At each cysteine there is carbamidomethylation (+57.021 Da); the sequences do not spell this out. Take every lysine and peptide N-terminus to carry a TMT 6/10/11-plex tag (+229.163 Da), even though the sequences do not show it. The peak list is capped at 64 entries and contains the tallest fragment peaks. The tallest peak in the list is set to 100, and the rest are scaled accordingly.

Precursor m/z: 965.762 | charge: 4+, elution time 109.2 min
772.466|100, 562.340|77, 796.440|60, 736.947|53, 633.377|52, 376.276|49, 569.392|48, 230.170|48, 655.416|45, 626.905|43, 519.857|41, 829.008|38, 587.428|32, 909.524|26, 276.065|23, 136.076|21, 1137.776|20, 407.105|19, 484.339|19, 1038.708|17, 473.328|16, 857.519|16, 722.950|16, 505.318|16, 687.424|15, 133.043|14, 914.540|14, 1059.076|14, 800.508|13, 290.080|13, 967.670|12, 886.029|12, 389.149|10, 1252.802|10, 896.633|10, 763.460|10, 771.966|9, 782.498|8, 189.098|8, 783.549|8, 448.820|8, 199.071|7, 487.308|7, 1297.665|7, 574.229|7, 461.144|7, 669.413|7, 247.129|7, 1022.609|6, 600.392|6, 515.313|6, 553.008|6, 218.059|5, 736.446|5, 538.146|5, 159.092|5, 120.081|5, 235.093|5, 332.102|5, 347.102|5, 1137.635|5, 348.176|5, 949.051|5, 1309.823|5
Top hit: KPVIAAVN[Deamidated]GYALGGGCELAMMCDIIYAGEK [confident]
PTMs: deamidation on N8 | Calculated monoisotopic mass: 3859.0001 Da | Intensity explained: 86% | Bonds covered: 24 of 29 | From protein: Enoyl-CoA hydratase, mitochondrial (Echs1, Q8BH95) | Location: 128-157 | Residues whose order the peaks leave open: P2-V3, C16-E17, L18-M21
Fragment annotation: b11(2+) = 772.466, y3 = 562.340, y5 = 796.440, b10(2+) = 736.947, y4 = 633.377, y1 = 376.276, b7(2+) = 569.392, whole tag = 230.170, b9(2+) = 655.416, b8(2+) = 626.905, b6(2+) = 519.857, b12(2+) = 829.008, b1 = 587.428, y6 = 909.524, internal CD = 276.065, Imm-Y = 136.076, b7 = 1137.776, internal MCD = 407.105, b5(2+) = 484.339, b6 = 1038.708, b13(2+) = 857.519, y2 = 505.318, Imm-C(cam) = 133.043, b15(2+) = 914.540, b17(2+) = 1059.076, internal CE = 290.080, b5 = 967.670, b14(2+) = 886.029, internal CDI = 389.149, b8 = 1252.802, b4 = 896.633, b11-H2O(2+) = 763.460, b3 = 783.549, b4(2+) = 448.820, y2-H2O = 487.308, y9 = 1297.665, y7 = 1022.609, internal GC = 218.059, internal MMCD = 538.146, internal GGGC = 332.102, internal GCE = 347.102, y8 = 1137.635, b9 = 1309.823

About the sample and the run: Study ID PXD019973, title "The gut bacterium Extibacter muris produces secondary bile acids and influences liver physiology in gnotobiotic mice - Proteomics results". The sample originates from Mus musculus. Recorded for this sample: material: liver. The sample was digested using trypsin. These spectra were measured on Q Exactive HF.